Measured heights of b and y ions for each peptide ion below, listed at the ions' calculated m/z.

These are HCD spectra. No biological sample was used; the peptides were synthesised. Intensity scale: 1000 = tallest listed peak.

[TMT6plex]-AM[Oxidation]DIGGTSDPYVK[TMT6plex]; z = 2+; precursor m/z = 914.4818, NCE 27
301.207;50 (b1) / 376.276;210 (y1) / 448.243;20 (b2) / 475.344;70 (y2) / 563.270;150 (b3) / 638.407;10 (y3) / 676.354;70 (b4) / 733.375;20 (b5) /
735.460;1000 (y4) / 790.397;20 (b6) / 850.487;30 (y5) / 891.444;20 (b7) / 937.519;40 (y6) / 978.476;10 (b8) / 1038.567;20 (y7) / 1093.503;510 (b9) /
1095.588;20 (y8) / 1152.610;90 (y9) / 1265.694;130 (y10) / 1353.619;30 (b11) / 1380.721;20 (y11) / 1452.688;50 (b12) / 1527.756;10 (y12)

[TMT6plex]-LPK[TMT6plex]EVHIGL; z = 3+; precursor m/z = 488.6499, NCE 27
132.102;10 (y1) / 189.123;40 (y2) / 302.207;90 (y3) / 343.254;20 (b1) / 399.286;10 (b3^2) / 439.266;40 (y4) / 463.807;270 (b4^2) / 513.342;670 (b5^2) /
538.335;50 (y5) / 561.348;30 (y8^2) / 581.871;1000 (b6^2) / 638.413;30 (b7^2)

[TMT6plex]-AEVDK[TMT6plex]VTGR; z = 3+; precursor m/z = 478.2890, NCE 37
175.119;1000 (y1) / 232.140;70 (y2) / 301.207;130 (b1) / 333.188;70 (y3) / 395.261;590 (y5^2) / 430.250;300 (b2) / 432.257;100 (y4) / 501.305;660 (b5^2) /
502.309;190 (y7^2) / 529.318;90 (b3) / 550.839;130 (b6^2) / 566.830;80 (y8^2) / 601.363;160 (b7^2) / 629.874;410 (b8^2) / 644.345;690 (b4)

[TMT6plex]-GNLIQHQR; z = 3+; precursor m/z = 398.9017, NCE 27
175.119;110 (y1) / 220.622;100 (y3^2) / 303.178;140 (y2) / 341.193;30 (y5^2) / 401.235;400 (b2) / 440.236;420 (y3) / 514.319;1000 (b3) / 568.295;720 (y4) /
627.403;200 (b4) / 681.379;50 (y5) / 755.461;50 (b5)

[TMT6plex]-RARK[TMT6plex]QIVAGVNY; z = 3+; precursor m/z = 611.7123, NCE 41
182.081;750 (y1) / 296.124;250 (y2) / 386.271;110 (b1) / 457.308;40 (b2) / 549.867;120 (b5^2) / 613.410;40 (b3) / 655.943;160 (b7^2) / 691.461;190 (b8^2) /
719.972;1000 (b9^2) / 769.506;210 (b10^2) / 826.528;250 (b11^2)

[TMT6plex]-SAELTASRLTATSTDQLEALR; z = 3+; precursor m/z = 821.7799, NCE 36
175.119;667 (y1) / 288.203;56 (y2) / 317.202;111 (b1) / 359.240;278 (y3) / 388.239;111 (b2) / 517.282;222 (b3) / 523.296;278 (b8^2) / 601.367;56 (y5) /
630.366;167 (b4) / 665.880;56 (b11^2) / 716.404;111 (b12^2) / 729.425;611 (y6) / 731.414;278 (b5) / 759.920;167 (b13^2) / 802.451;333 (b6) / 810.444;56 (b14^2) /
844.452;167 (y7) / 867.957;1000 (b15^2) / 889.483;111 (b7) / 917.487;56 (y17^2) / 931.987;444 (b16^2) / 945.500;167 (y8) / 974.029;222 (y18^2) / 988.529;222 (b17^2) /
1032.532;167 (y9) / 1038.550;167 (y19^2) / 1053.050;444 (b18^2) / 1074.069;111 (y20^2) / 1088.568;222 (b19^2) / 1133.580;333 (y10) / 1145.110;278 (b20^2) / 1204.617;222 (y11) /
1305.664;167 (y12) / 1418.749;167 (y13)

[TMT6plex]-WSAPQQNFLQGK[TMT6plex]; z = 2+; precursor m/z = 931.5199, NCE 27
376.276;300 (y1) / 416.250;400 (b1) / 433.297;380 (y2) / 503.282;380 (b2) / 561.356;260 (y3) / 574.319;1000 (b3) / 644.864;200 (y9^2) / 674.440;180 (y4) /
799.430;120 (b5) / 821.508;140 (y5) / 927.489;90 (b6) / 935.551;170 (y6) / 1041.531;80 (b7) / 1063.610;70 (y7) / 1188.600;70 (b8) / 1288.721;570 (y9) /
1301.684;130 (b9) / 1359.758;100 (y10) / 1429.743;100 (b10) / 1446.790;210 (y11)

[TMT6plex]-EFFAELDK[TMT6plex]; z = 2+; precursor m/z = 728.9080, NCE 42
359.213;1000 (b1) / 376.276;1000 (y1) / 491.303;200 (y2) / 506.281;530 (b2) / 604.387;190 (y3) / 653.350;410 (b3) / 724.387;280 (b4) / 733.429;110 (y4) /
804.466;130 (y5) / 853.429;320 (b5) / 951.535;70 (y6) / 966.513;50 (b6) / 1081.540;100 (b7) / 1098.603;60 (y7)